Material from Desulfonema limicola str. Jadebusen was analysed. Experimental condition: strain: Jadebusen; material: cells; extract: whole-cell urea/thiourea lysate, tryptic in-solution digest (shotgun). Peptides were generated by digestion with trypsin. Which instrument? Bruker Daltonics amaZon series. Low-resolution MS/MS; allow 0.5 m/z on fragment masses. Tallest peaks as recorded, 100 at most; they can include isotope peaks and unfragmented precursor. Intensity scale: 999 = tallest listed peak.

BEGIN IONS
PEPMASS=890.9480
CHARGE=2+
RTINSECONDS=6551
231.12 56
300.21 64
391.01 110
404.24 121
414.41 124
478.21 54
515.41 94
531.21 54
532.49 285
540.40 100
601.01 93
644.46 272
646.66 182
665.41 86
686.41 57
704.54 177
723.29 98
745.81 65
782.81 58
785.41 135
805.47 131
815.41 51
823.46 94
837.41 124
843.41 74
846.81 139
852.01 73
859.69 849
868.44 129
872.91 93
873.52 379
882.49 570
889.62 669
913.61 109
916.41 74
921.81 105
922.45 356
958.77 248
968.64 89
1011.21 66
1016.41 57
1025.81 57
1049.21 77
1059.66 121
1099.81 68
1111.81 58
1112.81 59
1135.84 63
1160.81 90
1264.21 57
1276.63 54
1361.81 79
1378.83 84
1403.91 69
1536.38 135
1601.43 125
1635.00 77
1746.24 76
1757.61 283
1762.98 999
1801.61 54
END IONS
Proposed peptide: FTEQDTTVNVLETGVK
Match probability: 0.99
Mods: none | Elemental formula: C77H125N19O29 | Precursor error: -4.3 ppm | Explained intensity: 29% | Bond coverage: 8 of 15 | Source protein: ATP synthase subunit beta (atpD, A0A975B4D3) | Protein's organism: Desulfonema limicola | Neutral mass: 1779.881 Da
Ion assignments:
| m/z | ion |
|---|---|
| 404.24 | y4 |
| 646.66 | y6 |
| 859.69 | y8 |
| 958.77 | y9 |
| 1059.66 | y10 |
| 1160.81 | y11 |
| 1403.91 | y13 |
| 823.46 | b7 |
| 922.45 | b8 |
| 1135.84 | b10 |
| 1635.00 | b15 |
| 515.41 | y5-18 |
| 231.12 | b2-18 |
| 704.54 | b6-18 |
| 805.47 | b7-18 |
| 478.21 | a4 |